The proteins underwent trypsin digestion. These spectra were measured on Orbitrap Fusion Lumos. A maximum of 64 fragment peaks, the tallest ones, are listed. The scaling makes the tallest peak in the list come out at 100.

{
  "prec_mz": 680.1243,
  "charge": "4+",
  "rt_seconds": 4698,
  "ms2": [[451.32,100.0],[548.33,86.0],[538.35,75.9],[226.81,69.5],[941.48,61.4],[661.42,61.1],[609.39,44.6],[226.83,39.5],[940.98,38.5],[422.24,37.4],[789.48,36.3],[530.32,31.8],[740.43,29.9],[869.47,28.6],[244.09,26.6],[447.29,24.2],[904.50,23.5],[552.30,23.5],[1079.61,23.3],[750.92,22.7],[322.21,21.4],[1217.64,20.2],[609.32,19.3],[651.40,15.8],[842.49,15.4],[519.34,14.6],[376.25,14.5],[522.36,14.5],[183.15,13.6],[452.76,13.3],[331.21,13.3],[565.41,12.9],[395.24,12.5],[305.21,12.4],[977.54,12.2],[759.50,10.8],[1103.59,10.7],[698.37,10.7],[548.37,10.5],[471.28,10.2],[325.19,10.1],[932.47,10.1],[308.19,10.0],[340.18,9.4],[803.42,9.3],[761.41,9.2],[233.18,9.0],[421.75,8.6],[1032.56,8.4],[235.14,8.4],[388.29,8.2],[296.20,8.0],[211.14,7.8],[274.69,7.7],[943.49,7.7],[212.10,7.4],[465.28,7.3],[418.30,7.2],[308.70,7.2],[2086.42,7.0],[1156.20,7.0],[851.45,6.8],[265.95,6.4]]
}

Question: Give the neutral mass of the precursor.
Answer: Neutral mass = 4 × (m/z − 1.00728) = 2716.468 Da.

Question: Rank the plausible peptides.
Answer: {"(+304.21)-AATLQDQAGGPPLNPIEMASK(+304.21)": "confident, 99%"}

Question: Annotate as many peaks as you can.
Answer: 451.32 = y1+ | 538.35 = y2+ | 609.39 = y3+ | 740.43 = y4+ | 869.47 = y5+ | 1079.61 = y7+ | 750.92 = y11++ | 376.25 = b1+ | 447.29 = b2+ | 548.33 = b3+ | 661.42 = b4+ | 789.48 = b5+ | 904.50 = b6+ | 1032.56 = b7+ | 1103.59 = b8+ | 1217.64 = b10+ | 296.20 = y3-H2O++ | 851.45 = y5-H2O+ | 530.32 = b3-H2O+ | 183.15 = internal-PL-CO | 211.14 = internal-PL | 212.10 = internal-NP | 244.09 = internal-QD | 308.19 = internal-PPL | 325.19 = internal-PLN | 340.18 = internal-PIE | 422.24 = internal-PPLN | 305.21 = cleaved tag

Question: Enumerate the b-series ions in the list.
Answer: b1, b2, b3, b4, b5, b6, b7, b8 and b10.

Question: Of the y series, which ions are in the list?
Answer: y1, y2, y3, y4, y5, y7 and y11.

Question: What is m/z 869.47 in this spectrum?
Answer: That peak, m/z 869.47, is y5+: the last 5 residues (EMASK), charge 1+.

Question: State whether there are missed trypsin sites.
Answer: None.